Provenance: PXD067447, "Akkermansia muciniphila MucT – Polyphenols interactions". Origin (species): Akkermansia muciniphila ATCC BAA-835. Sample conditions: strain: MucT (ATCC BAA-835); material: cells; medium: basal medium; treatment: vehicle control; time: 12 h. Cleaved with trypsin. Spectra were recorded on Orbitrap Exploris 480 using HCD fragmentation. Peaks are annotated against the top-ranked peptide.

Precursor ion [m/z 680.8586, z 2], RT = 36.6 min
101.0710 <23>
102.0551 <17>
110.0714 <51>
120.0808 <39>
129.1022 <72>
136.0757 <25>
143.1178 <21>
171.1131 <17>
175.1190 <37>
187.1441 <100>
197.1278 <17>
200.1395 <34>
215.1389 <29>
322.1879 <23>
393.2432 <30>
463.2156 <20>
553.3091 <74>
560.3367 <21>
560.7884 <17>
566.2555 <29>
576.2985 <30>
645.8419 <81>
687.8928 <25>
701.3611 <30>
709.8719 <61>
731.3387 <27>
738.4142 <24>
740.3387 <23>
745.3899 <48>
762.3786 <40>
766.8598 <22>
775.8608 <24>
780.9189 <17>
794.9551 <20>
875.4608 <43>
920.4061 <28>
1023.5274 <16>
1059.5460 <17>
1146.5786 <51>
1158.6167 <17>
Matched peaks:
129.10	y1-H2O
187.14	a2
197.13	b2-H2O
215.14	b2
463.22	y4
576.30	y5
762.38	y6
875.46	y7
1146.58	y10
Peptide call: TLDGVLWLNDSK
Conf.: 0.90
Modifications: none; Formula: C61H97N15O20; Mass error: -0.6 ppm; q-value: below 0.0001; Protein's organism: Akkermansia muciniphila; Precursor neutral mass: 1359.703 Da; Residues whose order the peaks leave open: T1-L2, D3-V5, N9-K12